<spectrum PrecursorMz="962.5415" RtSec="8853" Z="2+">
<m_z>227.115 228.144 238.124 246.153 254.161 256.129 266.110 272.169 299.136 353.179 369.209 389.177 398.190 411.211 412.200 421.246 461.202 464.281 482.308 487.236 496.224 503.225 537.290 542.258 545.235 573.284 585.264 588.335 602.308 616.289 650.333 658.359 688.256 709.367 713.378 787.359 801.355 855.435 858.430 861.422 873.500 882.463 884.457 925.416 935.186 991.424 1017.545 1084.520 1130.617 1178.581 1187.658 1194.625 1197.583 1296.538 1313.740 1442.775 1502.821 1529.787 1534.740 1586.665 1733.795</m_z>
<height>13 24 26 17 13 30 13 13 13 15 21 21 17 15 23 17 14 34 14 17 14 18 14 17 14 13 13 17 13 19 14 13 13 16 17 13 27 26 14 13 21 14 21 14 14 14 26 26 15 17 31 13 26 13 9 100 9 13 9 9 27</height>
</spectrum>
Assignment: ASPILPGTGLGSGLDTGAIVK
Conf.: 0.85
PTMs: none
Chemical formula: C85H146N22O28
Precursor error: +0.4 ppm
Explained intensity: 26%
Neutral mass: 1923.068 Da
Residues whose order the peaks leave open: A1-P3, P6-T8, G11-S12, G13-K21
Peak annotations: y9 873.500 | y11 1017.545 | y12 1130.617 | y13 1187.658 | y16 1442.775 | b3 256.129 | b4 369.209 | y16-NH3^2 713.378 | b5-H2O 464.281

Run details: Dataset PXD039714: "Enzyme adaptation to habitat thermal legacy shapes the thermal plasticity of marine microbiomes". Sediment microbial proteins extracted, stacking SDS-PAGE gel, in-gel trypsin digestion, C18 StageTip desalting, nanoLC C18 (75 µm x 15 cm) on TripleTOF 5600, searched against site metagenomes. Recorded for this sample: organism: marine sediment microbial community; material: marine sediment proteome. The enzyme used for digestion was trypsin. The experiment used TripleTOF 5600 as its mass spectrometer.